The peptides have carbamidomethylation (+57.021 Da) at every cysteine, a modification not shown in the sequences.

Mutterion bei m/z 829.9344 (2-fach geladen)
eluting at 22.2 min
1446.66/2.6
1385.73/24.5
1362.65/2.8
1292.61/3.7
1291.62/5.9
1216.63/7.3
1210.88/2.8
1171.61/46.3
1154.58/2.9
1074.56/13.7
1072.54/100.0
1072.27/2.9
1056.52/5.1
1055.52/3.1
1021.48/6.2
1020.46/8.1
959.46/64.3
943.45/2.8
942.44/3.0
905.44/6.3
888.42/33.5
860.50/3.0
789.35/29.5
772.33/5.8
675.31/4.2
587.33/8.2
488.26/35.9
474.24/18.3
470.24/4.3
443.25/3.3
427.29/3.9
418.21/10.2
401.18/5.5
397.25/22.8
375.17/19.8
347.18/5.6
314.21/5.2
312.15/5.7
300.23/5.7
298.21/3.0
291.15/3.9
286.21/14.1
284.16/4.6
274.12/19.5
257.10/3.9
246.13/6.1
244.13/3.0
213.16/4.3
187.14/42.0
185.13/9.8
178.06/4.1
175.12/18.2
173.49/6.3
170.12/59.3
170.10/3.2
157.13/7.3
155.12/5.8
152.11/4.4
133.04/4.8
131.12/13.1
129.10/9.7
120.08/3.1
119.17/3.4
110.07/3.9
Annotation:
175.12	y1 +R
418.21	y3 +NE
675.31	y5 +QE
789.35	y6 +N
888.42	y7 +V
959.46	y8 +A
1072.54	y9 +L
1171.61	y10 +V
1385.73	y11 +K(+86.04)
274.12	b2 +IC
488.26	b3 +K(+86.04)
587.33	b4 +V
401.18	y3-NH3
772.33	y6-NH3
942.44	y8-NH3
1055.52	y9-NH3
1154.58	y10-NH3
470.24	b3-H2O
246.13	a2
157.13	int LA-CO
185.13	int LA
213.16	int VL
286.21	int K(+86.04)V-CO
314.21	int K(+86.04)V
347.18	int CK(+86.04)-CO
375.17	int CK(+86.04)
427.29	int K(+86.04)VL
474.24	int CK(+86.04)V
133.04	imm(C(cam))
Peptide call: ICK(+86.04)VLAVNQENER [90%]
Mods: hydroxyisobutyrylation on K3; Molecular formula: C69H119N21O24S; Theoretical neutral mass: 1657.8458 Da; Mass error: +5.1 ppm; Protein: Alpha-actinin-2 (Actn2, Q9JI91); Neutral mass: 1657.854 Da; Residues whose order the peaks leave open: I1-C2, Q9-E10, N11-E12

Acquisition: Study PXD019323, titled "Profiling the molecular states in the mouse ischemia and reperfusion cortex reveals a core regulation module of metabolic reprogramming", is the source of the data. The material is from Mus musculus. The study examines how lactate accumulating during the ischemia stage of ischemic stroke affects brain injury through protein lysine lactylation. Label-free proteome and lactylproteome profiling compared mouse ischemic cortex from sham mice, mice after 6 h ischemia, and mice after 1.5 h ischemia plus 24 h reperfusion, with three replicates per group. The digest was prepared with trypsin. Note that the data were acquired on Q Exactive Plus with HCD fragmentation.